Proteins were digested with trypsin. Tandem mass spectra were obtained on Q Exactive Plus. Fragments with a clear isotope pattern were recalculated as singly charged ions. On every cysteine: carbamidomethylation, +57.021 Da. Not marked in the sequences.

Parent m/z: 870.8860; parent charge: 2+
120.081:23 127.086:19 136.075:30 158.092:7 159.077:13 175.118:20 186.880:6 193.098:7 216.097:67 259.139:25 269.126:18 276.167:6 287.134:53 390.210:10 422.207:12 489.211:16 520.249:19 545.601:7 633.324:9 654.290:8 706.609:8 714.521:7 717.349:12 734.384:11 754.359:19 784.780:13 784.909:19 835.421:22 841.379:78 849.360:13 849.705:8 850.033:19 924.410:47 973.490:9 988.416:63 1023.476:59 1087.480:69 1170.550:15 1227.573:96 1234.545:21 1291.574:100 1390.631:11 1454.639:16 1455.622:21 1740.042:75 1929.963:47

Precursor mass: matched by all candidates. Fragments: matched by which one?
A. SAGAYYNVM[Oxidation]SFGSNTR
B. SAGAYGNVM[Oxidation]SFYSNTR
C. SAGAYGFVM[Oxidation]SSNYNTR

SAGAYGFVM[Oxidation]SSNYNTR, candidate C. b and y ions with a match: 8 for A, 9 for B and 14 for C.

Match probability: 99%
Ion assignments:
y11: 1291.574
y11-CH4SO: 1227.573
y7: 841.379
y9: 1087.480
b3: 216.097
y8: 988.416
b4: 287.134
Y immonium: 136.075
y2-NH3: 259.139
F immonium: 120.081
y10: 1234.545
y1: 175.118
y6: 754.359
b4-H2O: 269.126
y12: 1454.639
b6-H2O: 489.211
y10-CH4SO: 1170.550
b2: 159.077
y12-CH4SO: 1390.631
y3: 390.210
b7: 654.290
y1-NH3: 158.092
y2: 276.167